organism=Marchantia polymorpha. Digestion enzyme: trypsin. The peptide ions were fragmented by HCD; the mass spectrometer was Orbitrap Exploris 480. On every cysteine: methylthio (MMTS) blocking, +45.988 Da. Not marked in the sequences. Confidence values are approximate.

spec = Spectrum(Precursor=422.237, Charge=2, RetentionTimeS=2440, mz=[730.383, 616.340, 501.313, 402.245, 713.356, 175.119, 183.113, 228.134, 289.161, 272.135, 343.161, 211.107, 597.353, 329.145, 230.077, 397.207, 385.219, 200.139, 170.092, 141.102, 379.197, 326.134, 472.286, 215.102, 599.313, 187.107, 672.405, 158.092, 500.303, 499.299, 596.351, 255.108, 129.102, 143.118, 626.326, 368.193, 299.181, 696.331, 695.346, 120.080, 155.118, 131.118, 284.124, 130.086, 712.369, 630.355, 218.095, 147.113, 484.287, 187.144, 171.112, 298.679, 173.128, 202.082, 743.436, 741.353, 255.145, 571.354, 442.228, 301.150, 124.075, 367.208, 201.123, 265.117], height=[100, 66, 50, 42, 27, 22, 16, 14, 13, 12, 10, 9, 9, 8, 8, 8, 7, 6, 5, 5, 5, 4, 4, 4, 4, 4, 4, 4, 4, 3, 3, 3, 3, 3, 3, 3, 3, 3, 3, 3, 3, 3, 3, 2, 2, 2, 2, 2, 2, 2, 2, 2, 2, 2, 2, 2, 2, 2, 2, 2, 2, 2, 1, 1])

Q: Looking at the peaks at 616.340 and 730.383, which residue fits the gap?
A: Taking the difference yields 114.043, in agreement with asparagine (N), residue mass 114.043.

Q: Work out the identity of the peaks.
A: 158.092 y(1)-NH3, 175.119 y(1), 187.107 internal DV-CO, 200.139 a(2), 202.082 internal ND-CO, 211.107 b(2)-NH3, 215.102 internal DV, 228.134 b(2), 230.077 internal ND, 272.135 y(2)-NH3, 289.161 y(2), 326.134 b(3)-NH3, 329.145 internal NDV, 343.161 b(3), 385.219 y(3)-NH3, 402.245 y(3), 442.228 b(4), 484.287 y(4)-NH3, 501.313 y(4), 599.313 y(5)-NH3, 616.340 y(5), 712.369 y(6)-H2O, 713.356 y(6)-NH3, 730.383 y(6)

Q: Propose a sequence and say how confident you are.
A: INDVLNR
Confidence: firm, 99%

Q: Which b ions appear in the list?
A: b2, b3 and b4.

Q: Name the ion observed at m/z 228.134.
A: The signal at m/z 228.134 corresponds to b(2), namely the first 2 residues (IN), charge 1+.

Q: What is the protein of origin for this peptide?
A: Nucleolar GTP-binding protein 1 (Mp_6g16060, A0AAF6BSK5), residues 369 to 375 (other genes whose proteins hold it: 1).

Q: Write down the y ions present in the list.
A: y1, y2, y3, y4, y5 and y6.